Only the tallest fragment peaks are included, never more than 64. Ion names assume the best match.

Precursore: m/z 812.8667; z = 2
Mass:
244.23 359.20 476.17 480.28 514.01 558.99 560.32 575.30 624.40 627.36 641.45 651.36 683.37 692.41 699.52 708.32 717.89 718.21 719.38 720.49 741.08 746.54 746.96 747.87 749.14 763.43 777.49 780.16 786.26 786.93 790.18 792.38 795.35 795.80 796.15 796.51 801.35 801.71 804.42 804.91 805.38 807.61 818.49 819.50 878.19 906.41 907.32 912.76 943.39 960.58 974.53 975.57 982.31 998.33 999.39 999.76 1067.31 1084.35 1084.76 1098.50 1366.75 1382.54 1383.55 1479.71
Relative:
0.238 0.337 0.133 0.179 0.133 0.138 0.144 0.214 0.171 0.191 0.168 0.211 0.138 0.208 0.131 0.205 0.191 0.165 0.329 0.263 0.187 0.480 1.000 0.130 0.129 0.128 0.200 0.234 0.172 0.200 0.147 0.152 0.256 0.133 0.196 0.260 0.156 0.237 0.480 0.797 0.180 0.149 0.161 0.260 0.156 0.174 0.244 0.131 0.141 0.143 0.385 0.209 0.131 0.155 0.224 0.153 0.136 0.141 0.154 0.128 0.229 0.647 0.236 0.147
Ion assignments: 244.23 y(2), 359.20 y(3), 476.17 a(4), 651.36 b(5), 683.37 y(12)^2, 708.32 b(6), 719.38 y(6), 763.43 y(13)^2, 818.49 y(7), 906.41 b(8), 974.53 y(9), 975.57 y(9) M+1
Match: VC[+57.0215]EDFGVVC[+57.0215]SIDPK, probability 99%
Elemental formula: C69H109N17O24S2
Monoisotopic mass: 1623.7273 Da
Matched intensity: 18%
Organism: Prymnesium parvum
Order taken from the database: E3-F5, C9-I11, P13-K14

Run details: Organism: Prymnesium parvum. Sample conditions: strain: 12B1; material: lyophilized cell pellet; extract: tryptic peptides (urea/SDS lysate). Proteolytic enzyme: trypsin. Fragmentation: CID; instrument: Orbitrap Fusion. Fragments were measured at unit resolution, so match them within 0.5 m/z.